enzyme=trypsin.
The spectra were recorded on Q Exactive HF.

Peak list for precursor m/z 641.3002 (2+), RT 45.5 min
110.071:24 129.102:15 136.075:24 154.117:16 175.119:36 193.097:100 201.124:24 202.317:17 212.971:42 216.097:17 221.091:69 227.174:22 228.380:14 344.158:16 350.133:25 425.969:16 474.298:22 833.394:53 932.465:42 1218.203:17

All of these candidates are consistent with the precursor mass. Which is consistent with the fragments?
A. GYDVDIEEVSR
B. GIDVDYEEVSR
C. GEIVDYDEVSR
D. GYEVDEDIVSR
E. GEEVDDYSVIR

Which one? D, GYEVDEDIVSR. Ion matches (b and y): 2 for A, 1 for B, 1 for C, 6 for D and 2 for E.

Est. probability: 0.99
Assigned peaks:
mz,ion
136.08,immonium Y
175.12,y1+
193.10,a2+
221.09,b2+
350.13,b3+
474.30,y4+
833.39,y7+
932.47,y8+